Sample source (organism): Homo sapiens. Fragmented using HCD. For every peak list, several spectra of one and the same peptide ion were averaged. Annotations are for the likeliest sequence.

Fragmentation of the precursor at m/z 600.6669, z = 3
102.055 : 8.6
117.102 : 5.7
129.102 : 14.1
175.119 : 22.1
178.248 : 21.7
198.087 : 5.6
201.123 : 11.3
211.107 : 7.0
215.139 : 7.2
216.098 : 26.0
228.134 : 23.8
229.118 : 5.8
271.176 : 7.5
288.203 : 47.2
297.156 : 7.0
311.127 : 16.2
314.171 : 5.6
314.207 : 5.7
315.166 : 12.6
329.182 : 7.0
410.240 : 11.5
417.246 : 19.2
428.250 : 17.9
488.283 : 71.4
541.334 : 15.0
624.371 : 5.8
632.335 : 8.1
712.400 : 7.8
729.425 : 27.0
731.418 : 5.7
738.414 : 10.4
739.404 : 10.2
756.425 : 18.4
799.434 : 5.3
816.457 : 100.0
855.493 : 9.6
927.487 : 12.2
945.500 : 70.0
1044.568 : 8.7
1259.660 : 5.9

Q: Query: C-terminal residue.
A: That is arginine (R).

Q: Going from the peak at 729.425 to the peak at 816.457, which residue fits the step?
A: The two peaks differ by 87.032; this matches serine (S), residue mass 87.032.

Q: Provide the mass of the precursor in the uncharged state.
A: Applying (m/z − 1.00728) × 3 yields 1798.979 Da.

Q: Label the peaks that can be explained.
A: imm E at 102.055, y(1) at 175.119, int. QS-H2O at 198.087, int. SL at 201.123, b(2)-NH3 at 211.107, int. IT at 215.139, int. QS at 216.098, b(2) at 228.134, int. VE at 229.118, y(2)-NH3 at 271.176, y(2) at 288.203, b(3)-H2O at 297.156, int. LAE at 314.171, int. SLI at 314.207, b(3) at 315.166, int. QSL at 329.182, b(4)-H2O at 410.240, y(3) at 417.246, b(4) at 428.250, y(4) at 488.283, b(5) at 541.334, b(6)-H2O at 624.371, y(6)-NH3 at 712.400, y(6) at 729.425, b(7)-H2O at 738.414, b(7)-NH3 at 739.404, b(7) at 756.425, y(7)-NH3 at 799.434, y(7) at 816.457, b(8) at 855.493, y(8)-H2O at 927.487, y(8) at 945.500, y(9) at 1044.568, y(11) at 1259.660

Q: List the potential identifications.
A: VQSLITNVESQLAEIR, very strong, 99%

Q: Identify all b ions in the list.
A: b2, b3, b4, b5, b7 and b8.

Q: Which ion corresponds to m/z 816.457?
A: The peak at m/z 816.457 is assigned to y(7), which represents the last 7 residues (SQLAEIR), charge 1+.